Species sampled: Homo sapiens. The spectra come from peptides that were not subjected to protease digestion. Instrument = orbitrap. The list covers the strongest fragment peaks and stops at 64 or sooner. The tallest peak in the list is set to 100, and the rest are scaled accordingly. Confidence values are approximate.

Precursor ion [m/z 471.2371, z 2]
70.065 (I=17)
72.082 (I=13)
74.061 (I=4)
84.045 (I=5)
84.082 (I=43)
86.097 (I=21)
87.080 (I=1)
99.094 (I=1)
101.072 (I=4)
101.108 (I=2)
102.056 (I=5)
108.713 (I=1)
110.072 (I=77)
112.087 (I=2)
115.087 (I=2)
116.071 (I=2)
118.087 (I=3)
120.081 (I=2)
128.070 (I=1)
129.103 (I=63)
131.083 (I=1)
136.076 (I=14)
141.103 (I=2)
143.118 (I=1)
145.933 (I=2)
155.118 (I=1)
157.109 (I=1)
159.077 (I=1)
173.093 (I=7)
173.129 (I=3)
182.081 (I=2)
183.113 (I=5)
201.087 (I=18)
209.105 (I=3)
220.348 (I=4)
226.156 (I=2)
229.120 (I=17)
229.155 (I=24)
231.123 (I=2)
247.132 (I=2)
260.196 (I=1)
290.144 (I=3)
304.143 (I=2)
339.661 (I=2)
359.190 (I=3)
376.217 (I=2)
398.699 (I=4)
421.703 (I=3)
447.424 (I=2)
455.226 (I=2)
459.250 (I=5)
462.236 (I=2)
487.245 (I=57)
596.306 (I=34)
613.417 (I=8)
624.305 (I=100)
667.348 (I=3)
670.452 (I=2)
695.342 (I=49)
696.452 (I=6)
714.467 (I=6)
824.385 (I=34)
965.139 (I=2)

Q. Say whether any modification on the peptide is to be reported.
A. No modifications to list.

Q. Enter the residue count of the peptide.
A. It has 8 residues.

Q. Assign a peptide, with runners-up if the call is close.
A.
1. RAMQHAEV	0.99

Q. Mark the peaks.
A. 624.31: b5, 110.07: immonium H, 487.25: b4, 695.34: b6, 824.39: b7, 596.31: a5, 201.09: int AE, 229.12: y2-H2O, 72.08: immonium V, 173.09: int AE-CO, 84.05: immonium E-H2O, 102.06: immonium E, 459.25: a4, 101.07: immonium Q, 667.35: a6, 118.09: y1, 359.19: b3, 209.11: int HA, 339.66: b6-NH3^2+, 462.24: prec-H2O^2+, 112.09: immonium R-NH3, 455.23: y4, 304.14: b5-NH3^2+, 247.13: y2

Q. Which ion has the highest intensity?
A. The peak at m/z 624.305 belongs to b5, i.e. the first 5 residues (RAMQH), charge 1+.

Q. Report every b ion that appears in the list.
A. b3, b4, b5, b6 and b7.